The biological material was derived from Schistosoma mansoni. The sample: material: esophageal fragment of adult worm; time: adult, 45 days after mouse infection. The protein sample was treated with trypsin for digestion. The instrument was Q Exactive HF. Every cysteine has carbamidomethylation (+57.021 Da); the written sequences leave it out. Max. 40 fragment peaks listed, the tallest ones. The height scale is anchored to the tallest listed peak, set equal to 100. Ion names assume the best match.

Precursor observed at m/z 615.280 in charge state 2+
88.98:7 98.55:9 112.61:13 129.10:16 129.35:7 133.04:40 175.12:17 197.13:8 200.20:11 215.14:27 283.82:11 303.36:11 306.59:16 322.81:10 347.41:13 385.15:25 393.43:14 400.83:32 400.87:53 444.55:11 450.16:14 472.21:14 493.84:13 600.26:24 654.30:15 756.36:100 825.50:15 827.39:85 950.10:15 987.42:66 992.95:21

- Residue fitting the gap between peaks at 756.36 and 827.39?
  Subtraction gives 71.03, which matches the residue mass of alanine (A) (71.04).

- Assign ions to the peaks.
  133.04: Imm-C(cam); 175.12: y1; 215.14: a2; 385.15: b3-H2O; 472.21: y3; 600.26: y4; 756.36: y6; 827.39: y7; 987.42: y8

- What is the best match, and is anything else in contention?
  1. ELCAGVQCHR 0.99

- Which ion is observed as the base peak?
  That peak, m/z 756.36, is y6: the last 6 residues (GVQCHR), charge 1+.

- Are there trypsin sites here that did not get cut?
  No, none.

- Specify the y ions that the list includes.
  y1, y3, y4, y6, y7 and y8.